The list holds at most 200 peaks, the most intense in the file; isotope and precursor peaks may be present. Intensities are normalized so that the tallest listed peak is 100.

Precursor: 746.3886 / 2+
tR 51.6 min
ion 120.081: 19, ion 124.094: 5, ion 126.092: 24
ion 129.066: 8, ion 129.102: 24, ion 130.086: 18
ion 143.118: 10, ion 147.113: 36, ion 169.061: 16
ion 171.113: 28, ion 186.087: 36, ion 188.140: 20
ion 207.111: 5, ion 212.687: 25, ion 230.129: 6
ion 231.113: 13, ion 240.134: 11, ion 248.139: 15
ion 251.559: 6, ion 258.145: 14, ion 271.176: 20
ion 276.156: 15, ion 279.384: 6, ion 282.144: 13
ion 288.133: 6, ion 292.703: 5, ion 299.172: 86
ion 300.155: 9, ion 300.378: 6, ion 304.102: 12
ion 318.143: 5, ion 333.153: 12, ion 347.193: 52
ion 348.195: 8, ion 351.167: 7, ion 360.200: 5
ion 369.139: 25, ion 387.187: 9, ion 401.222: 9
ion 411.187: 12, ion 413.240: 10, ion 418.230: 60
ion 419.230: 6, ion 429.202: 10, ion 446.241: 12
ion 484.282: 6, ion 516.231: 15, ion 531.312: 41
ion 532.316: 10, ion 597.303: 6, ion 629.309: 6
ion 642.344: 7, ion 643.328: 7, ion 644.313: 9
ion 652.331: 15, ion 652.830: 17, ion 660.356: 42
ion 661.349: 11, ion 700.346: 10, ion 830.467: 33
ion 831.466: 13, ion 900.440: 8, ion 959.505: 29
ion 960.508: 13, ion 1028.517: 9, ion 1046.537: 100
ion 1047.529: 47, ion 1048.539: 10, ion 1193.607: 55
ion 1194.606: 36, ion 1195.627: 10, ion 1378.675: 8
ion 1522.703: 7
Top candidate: LGQFSEK(+42.01)ELAAEK (99%)
Modified residues: acetylation on K7; Backbone bonds with an ion: 12 of 12; Protein match: Biliverdin reductase A (BLVRA, P53004); Protein positions: 263-275; Taxon: Homo sapiens; Stretches of unproven order: none
Identified fragments: 120.081 (imm F); 126.092 (imm K(ac)-NH3); 129.102 (y1-H2O); 130.086 (y1-NH3); 143.118 (a2); 147.113 (y1); 171.113 (b2); 186.087 (int(GQ)); 258.145 (y2-H2O); 271.176 (a3); 276.156 (y2); 282.144 (b3-NH3); 299.172 (b3); 300.155 (int(EK(+42.01))); 347.193 (y3); 348.195 (y3 iso1); 387.187 (int(SEK(+42.01))); 413.240 (int(K(+42.01)EL)); 418.230 (y4); 419.230 (y4 iso1); 446.241 (b4); 516.231 (int(SEK(+42.01)E)); 531.312 (y5); 532.316 (y5 iso1); 597.303 (y10²⁺); 642.344 (y6-H2O); 643.328 (y6-NH3); 652.331 (y11-H2O²⁺); 652.830 (y11-H2O²⁺ iso1); 660.356 (y6); 830.467 (y7); 831.466 (y7 iso1); 959.505 (y8); 960.508 (y8 iso1); 1028.517 (y9-H2O); 1046.537 (y9); 1193.607 (y10); 1194.606 (y10 iso1); 1378.675 (y12)

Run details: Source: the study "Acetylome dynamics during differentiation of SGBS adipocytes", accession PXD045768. The sample was prepared from Homo sapiens. Sample conditions: strain: SGBS; material: differentiating adipocytes (cells); treatment: adipogenic differentiation; extract: acetyl-lysine immunoaffinity enriched peptides. For digestion, trypsin was used. The instrument was Q Exactive HF.